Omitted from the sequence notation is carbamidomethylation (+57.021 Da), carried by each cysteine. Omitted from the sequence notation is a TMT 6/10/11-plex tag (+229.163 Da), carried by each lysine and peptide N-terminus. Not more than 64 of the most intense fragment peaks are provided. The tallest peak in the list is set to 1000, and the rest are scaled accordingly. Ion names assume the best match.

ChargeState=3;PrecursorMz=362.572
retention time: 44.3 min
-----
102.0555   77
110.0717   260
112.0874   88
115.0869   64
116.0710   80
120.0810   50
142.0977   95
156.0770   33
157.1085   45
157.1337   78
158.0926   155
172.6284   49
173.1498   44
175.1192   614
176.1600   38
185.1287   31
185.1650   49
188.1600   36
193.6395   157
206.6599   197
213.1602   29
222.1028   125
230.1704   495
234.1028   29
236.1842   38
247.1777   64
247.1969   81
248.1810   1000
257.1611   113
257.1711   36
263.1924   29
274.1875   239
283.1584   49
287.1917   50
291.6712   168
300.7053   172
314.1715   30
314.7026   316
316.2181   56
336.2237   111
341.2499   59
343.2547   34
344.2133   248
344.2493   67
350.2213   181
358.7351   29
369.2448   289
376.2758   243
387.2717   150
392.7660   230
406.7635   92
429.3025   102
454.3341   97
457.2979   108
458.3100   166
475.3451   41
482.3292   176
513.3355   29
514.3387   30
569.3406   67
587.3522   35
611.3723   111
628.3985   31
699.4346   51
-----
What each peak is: 175.1192: y1 | 274.1875: y2 | 387.2717: y3 | 458.3100: y4 | 587.3522: y5 | 193.6395: b1++ | 628.3985: b3 | 314.7026: b3++ | 699.4346: b4 | 350.2213: b4++ | 406.7635: b5++ | 157.1085: y1-H2O | 158.0926: y1-NH3 | 257.1611: y2-NH3 | 569.3406: y5-H2O | 482.3292: b2-NH3 | 611.3723: b3-NH3 | 314.1715: int. LEA | 102.0555: imm(E) | 112.0874: imm(R-NH3) | 230.1704: whole tag
Suggested sequence: RLEAIVR
Assignment confidence: 98%
Share of listed intensity explained: 42%
Cleavages seen: 6 of 6
Measured neutral mass: 1084.694 Da

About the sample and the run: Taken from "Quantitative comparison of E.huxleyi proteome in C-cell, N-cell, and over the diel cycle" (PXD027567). Material from Emiliania huxleyi was analysed. The protein sample was treated with trypsin for digestion. How were the spectra acquired? On Q Exactive HF, using HCD.